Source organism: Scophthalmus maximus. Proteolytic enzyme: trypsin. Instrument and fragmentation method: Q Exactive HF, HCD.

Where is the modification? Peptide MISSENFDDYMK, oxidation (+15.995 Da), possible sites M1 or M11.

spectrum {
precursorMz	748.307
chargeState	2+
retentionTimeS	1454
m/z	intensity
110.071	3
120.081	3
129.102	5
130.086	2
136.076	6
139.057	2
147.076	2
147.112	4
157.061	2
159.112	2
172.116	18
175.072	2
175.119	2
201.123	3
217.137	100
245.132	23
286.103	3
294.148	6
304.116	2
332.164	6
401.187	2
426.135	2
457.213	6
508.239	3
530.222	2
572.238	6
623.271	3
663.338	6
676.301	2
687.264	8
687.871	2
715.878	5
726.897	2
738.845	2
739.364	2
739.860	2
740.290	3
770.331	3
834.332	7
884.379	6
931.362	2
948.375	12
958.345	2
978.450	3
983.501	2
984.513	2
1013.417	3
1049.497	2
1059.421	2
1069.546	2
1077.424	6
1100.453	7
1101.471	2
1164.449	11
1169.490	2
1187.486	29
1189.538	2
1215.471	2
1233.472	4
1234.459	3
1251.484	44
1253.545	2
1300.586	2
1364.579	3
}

M11 carries the modification: MISSENFDDYM[Oxidation]K. There is a fit between b2 at 245.132, y7 at 948.375 and y10 at 1251.484 and M11, and none between b2 at 245.132, y7 at 948.375 and y10 at 1251.484 and M1.

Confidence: high, 99%
Interpreted peaks: 120.081 (F immonium) | 129.102 (y1-H2O) | 130.086 (y1-NH3) | 136.076 (Y immonium) | 147.076 (int. SS-CO) | 147.112 (y1) | 157.061 (int. SS-H2O) | 175.072 (int. SS) | 201.123 (int. IS) | 217.137 (a2) | 245.132 (b2) | 286.103 (int. SSE-H2O) | 294.148 (y2) | 304.116 (int. SSE) | 332.164 (b3) | 401.187 (b4-H2O) | 426.135 (int. DYM[Oxidation]) | 457.213 (y3) | 508.239 (y4-CH4SO) | 530.222 (b5-H2O) | 572.238 (y4) | 623.271 (y5-CH4SO) | 687.264 (y5) | 770.331 (y6-CH4SO) | 834.332 (y6) | 884.379 (y7-CH4SO) | 931.362 (y7-NH3) | 948.375 (y7) | 1013.417 (y8-CH4SO) | 1059.421 (y8-H2O) | 1077.424 (y8) | 1100.453 (y9-CH4SO) | 1164.449 (y9) | 1187.486 (y10-CH4SO) | 1233.472 (y10-H2O) | 1234.459 (y10-NH3) | 1251.484 (y10) | 1364.579 (y11)